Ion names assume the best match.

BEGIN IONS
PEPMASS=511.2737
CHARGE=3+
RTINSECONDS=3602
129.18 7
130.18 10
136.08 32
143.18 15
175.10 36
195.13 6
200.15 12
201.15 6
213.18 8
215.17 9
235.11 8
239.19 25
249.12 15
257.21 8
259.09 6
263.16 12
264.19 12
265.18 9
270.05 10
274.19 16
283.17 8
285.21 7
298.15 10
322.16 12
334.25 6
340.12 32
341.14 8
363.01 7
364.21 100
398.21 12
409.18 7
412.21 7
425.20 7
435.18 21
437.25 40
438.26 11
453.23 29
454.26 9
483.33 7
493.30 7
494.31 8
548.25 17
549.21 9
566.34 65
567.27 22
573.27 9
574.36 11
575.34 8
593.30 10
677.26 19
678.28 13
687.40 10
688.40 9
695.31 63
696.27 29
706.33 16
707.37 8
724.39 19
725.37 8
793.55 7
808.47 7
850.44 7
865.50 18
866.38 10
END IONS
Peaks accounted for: y1 = 175.10 | y2 = 274.19 | y3 = 437.25 | y5 = 695.31 | y6 = 808.47 | y7 = 865.50 | b2 = 239.19 | b3 = 340.12 | b4 = 453.23 | b6 2+ = 334.25 | b7 = 724.39 | y2-NH3 = 257.21 | b3-H2O = 322.16 | y4 or b5 = 566.34 | immonium Y = 136.08 | y3 iso1 = 438.26 | b4 iso1 = 454.26 | y5 iso1 = 696.27 | b7 iso1 = 725.37 | y7 iso1 = 866.38
Ranking:
1) THTLITGLEEYVR (near certain, 99%)
Error: -3.2 ppm | Matched intensity: 47% | Backbone bonds with an ion: 9 of 12 | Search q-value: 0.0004 | Source protein: Large proline-rich protein BAG6 (BAG6, P46379) | Residues: 808-820 | Species: Homo sapiens | Observed mass: 1530.799 Da | Cleavage: one end was not made by the enzyme | Residues the ladder does not order: T1-H2, I5-T6

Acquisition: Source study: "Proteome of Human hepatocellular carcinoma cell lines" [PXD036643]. The sample was obtained from Homo sapiens. The sample was digested using trypsin. The mass spectrometer used was Q Exactive HF, with HCD as the fragmentation method. MS2 resolution: low (0.5 m/z tolerance).